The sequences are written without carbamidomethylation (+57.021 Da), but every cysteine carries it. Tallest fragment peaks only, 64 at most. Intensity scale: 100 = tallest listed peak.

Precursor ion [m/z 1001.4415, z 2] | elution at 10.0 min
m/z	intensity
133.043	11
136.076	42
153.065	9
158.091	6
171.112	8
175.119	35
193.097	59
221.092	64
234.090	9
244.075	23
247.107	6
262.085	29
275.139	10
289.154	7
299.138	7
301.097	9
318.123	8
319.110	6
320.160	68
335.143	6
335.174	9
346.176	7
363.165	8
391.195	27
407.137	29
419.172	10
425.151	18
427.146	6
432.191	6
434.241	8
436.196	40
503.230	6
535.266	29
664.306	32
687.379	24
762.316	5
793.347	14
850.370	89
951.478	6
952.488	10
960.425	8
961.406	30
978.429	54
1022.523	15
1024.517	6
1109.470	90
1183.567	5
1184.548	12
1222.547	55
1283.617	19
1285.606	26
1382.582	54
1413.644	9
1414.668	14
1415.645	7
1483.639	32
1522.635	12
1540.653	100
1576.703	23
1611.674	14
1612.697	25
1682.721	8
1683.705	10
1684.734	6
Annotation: 133.043 [immonium C(cam)], 136.076 [immonium Y], 158.091 [y1-NH3], 171.112 [internal-VA], 175.119 [y1], 193.097 [a2], 221.092 [b2], 234.090 [internal-TC-CO], 244.075 [internal-TC-H2O], 262.085 [internal-TC], 318.123 [y2-NH3], 320.160 [b3], 391.195 [b4], 419.172 [y3-NH3], 432.191 [internal-GTCL], 436.196 [y3], 535.266 [y4], 664.306 [y5], 762.316 [b8-H2O], 793.347 [y6], 850.370 [y7], 960.425 [y8-H2O], 961.406 [y8-NH3], 978.429 [y8], 1109.470 [y9], 1222.547 [y10], 1382.582 [y11], 1483.639 [y12], 1522.635 [y13-H2O], 1540.653 [y13], 1611.674 [y14], 1682.721 [y15]
Sequences that fit:
1. GYVAAGTCLMQGEEVTCR (0.99)
Chemical formula: C81H132N24O29S3
Mass error: -3.5 ppm
Explained intensity: 74%
Cleavages seen: 15 of 17
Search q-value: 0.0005
Observed mass: 2000.868 Da
Stretches of unproven order: G1-Y2, T16-C17

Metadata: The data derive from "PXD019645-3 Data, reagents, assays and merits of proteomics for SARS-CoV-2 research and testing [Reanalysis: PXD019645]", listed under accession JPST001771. Peptides were produced with trypsin as the protease. Mass spectrometer used: Orbitrap Fusion Lumos.